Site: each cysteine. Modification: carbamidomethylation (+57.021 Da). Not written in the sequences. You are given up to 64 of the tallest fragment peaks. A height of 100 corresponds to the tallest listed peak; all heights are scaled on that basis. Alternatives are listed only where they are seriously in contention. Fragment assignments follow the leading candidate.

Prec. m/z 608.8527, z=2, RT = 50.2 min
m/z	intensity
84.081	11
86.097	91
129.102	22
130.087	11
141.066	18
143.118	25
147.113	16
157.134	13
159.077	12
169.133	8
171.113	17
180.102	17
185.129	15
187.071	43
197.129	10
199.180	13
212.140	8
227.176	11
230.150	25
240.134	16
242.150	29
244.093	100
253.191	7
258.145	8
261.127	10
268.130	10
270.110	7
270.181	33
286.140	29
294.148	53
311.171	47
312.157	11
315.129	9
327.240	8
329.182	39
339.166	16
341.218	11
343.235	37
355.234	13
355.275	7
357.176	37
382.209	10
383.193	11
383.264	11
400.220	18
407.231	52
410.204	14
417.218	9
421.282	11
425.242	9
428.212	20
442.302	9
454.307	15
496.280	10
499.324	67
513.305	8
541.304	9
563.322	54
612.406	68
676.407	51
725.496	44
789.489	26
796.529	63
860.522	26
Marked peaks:
ion	m/z
immonium K-NH3	84.081
immonium L/I	86.097
y1-H2O	129.102
y1-NH3	130.087
int(GL-CO)	143.118
y1	147.113
int(LA-CO)	157.134
a2	159.077
int(GL)	171.113
int(LA)	185.129
b2	187.071
int(IL-CO)	199.180
int(IL)	227.176
y2-CH4SO	230.150
int(GLA)	242.150
b3	244.093
int(LM(ox))	261.127
int(LGV)	270.181
int(DGL)	286.140
y2	294.148
a4	329.182
b4-H2O	339.166
y3-CH4SO	343.235
int(GLAI)	355.234
b4	357.176
int(ILGV)	383.264
a5	400.220
y3	407.231
b5-H2O	410.204
int(GVLM(ox))	417.218
b5	428.212
y4-CH4SO	442.302
y5-CH4SO	499.324
y5	563.322
y6-CH4SO	612.406
y6	676.407
y7-CH4SO	725.496
y7	789.489
y8-CH4SO	796.529
y8	860.522
Candidate sequences:
#1 ADGLAILGVLM(ox)K [secure]
Elemental formula: C54H97N13O16S
Calculated mass: 1215.6897 Da
Precursor error: +0.9 ppm

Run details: The sample material stems from Mus musculus. The sample: strain: C57BL/6; material: knee joint cartilage; health: osteoarthritis (anterior cruciate ligament transection). Proteolysis: trypsin. Which instrument? Q Exactive HF.